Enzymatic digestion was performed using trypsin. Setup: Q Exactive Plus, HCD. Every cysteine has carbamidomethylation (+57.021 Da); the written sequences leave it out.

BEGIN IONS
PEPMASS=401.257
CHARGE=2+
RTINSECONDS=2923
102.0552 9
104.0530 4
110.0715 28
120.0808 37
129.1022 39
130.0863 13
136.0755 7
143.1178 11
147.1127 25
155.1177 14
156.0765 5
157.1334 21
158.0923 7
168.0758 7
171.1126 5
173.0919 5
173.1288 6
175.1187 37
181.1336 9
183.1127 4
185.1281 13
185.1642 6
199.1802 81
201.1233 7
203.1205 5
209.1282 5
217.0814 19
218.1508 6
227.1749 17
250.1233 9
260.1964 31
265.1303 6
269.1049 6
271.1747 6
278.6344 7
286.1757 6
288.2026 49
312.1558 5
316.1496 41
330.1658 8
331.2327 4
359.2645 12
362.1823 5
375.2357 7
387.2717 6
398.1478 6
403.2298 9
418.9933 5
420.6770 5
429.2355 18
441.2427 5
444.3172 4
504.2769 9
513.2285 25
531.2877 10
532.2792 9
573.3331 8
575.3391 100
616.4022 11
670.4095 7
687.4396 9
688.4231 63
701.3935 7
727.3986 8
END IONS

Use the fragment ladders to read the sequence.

The neutral mass is 800.499 Da for the 2+ precursor at m/z 401.257.

y series, C-terminal residue first, counted from water plus a proton (19.018):
y1 147.1127: +128.0949 = K
y2 260.1964: +113.0837 = L/I
y3 359.2645: +99.0681 = V
y5 575.3391: +216.0746 = a gap (could be D + T, or E + S, in either order)
y6 688.4231: +113.0840 = L/I
From the last y ion up to MH+: 113.08 = L/I

That gives LL<216.0746>VLK; these steps do not settle the rest. L is written for L/I.

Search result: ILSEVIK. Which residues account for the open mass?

216.0746 = SE (calculated 216.075)
Its calculated mass is 800.501 Da, and the precursor gives 800.499.

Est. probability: 95%
Interpreted peaks:
102.06,imm(E)
129.10,y1-H2O
130.09,y1-NH3
147.11,y1
199.18,a2
227.17,b2
260.20,y2
312.16,internal LSE-H2O
316.15,internal SEV
330.17,internal LSE
359.26,y3
429.24,internal LSEV
575.34,y5
670.41,y6-H2O
688.42,y6